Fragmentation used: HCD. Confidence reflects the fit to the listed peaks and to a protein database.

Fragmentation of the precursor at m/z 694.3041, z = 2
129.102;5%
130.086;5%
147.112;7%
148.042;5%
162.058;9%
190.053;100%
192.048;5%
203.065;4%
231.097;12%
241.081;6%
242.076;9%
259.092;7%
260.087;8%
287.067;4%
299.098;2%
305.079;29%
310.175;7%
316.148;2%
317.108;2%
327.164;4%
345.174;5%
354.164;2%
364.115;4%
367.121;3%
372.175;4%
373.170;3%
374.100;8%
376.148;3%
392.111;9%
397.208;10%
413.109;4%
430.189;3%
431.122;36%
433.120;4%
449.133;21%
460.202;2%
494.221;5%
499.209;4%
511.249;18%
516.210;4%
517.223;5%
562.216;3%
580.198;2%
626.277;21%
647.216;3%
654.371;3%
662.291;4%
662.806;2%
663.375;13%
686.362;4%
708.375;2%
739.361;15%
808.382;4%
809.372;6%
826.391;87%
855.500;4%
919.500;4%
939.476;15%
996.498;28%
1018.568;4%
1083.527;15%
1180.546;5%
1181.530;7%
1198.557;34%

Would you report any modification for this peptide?
Yes, it carries acetylation on the N-terminus and oxidation on M1.

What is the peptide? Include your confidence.
(+42.01)-M(+15.99)DSGISLDNSYK
Estimated confidence: 99%

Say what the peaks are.
y_1-H2O at 129.10 | y_1-NH3 at 130.09 | y_1 at 147.11 | a_1 at 162.06 | b_1 at 190.05 | internal DS at 203.07 | b_2-CH4SO at 241.08 | internal DSG-H2O at 242.08 | internal DSG at 260.09 | b_2-H2O at 287.07 | internal DNS-H2O at 299.10 | b_2 at 305.08 | y_2 at 310.18 | internal SLD at 316.15 | internal DNS at 317.11 | internal SGIS at 345.17 | a_3 at 364.12 | internal DSGI at 373.17 | b_3-H2O at 374.10 | b_3 at 392.11 | y_3 at 397.21 | internal SLDN at 430.19 | b_4-H2O at 431.12 | b_4 at 449.13 | y_4-NH3 at 494.22 | y_4 at 511.25 | b_5 at 562.22 | y_5 at 626.28 | y_6 at 739.36 | y_7-H2O at 808.38 | y_7-NH3 at 809.37 | y_7 at 826.39 | y_8 at 939.48 | y_9 at 996.50 | y_10 at 1083.53 | y_11-H2O at 1180.55 | y_11-NH3 at 1181.53 | y_11 at 1198.56